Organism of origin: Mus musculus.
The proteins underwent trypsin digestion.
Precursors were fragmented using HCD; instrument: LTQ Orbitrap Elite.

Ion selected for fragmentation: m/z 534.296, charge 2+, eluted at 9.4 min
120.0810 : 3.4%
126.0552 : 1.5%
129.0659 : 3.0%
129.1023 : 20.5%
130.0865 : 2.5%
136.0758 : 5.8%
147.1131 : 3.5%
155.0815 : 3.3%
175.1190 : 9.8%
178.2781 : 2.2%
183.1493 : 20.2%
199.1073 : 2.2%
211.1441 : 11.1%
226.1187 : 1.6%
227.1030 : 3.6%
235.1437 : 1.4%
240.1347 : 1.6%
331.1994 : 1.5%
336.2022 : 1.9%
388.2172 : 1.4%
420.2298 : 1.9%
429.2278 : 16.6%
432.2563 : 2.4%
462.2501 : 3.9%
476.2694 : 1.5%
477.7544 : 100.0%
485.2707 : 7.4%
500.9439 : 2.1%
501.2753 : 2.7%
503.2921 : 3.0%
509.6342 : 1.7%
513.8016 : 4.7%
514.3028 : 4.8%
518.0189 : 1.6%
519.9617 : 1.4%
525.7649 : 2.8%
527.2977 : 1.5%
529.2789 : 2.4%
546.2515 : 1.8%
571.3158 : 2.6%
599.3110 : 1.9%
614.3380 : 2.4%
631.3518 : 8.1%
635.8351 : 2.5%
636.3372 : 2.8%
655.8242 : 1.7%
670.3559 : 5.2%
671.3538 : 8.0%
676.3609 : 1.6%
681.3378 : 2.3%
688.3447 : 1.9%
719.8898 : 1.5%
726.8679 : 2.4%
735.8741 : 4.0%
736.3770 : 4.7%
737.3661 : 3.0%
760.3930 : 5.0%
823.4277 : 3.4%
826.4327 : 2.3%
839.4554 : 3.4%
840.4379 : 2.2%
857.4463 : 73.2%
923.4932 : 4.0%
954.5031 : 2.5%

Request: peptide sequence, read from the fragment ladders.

The precursor m/z of 534.296 at charge 2+ translates to a neutral mass of 1066.577 Da.

y series, read from the C-terminus, starting from water plus a proton (19.018):
y1 175.1190: +156.1012 = R
y? 432.2563: +257.1373 = possibly E + K, or R + T (order not shown)
y? 503.2921: +71.0358 = A
y? 631.3518: +128.0597 = Q
y? 760.3930: +129.0412 = E
y? 857.4463: +97.0533 = P
y? 954.5031: +97.0568 = P
Between the last y ion and the whole peptide (MH+): 113.08 = L/I

Take a proton (1.007) as the start and read the b series from the N-terminus:
b2 211.1441: +210.1368 = possibly L/I + P (order not shown)
b? 636.3372: +425.1931 = an unresolved gap

Putting the steps together: LPPEQA[gap 257.1373]R. This is not a full sequence. Any L could be I.

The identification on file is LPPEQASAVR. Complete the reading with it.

- SAV: calculated 257.138, observed 257.1373
Calculated mass 1066.577 Da; observed 1066.577 Da.

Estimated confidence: 99%
Assignments:
477.7544,y9++
857.4463,y8
183.1493,a2
429.2278,y8++
211.1441,b2
175.1190,y1
631.3518,y6
760.3930,y7
227.1030,int. PE
503.2921,y5
636.3372,b6
954.5031,y9
432.2563,y4
199.1073,int. PE-CO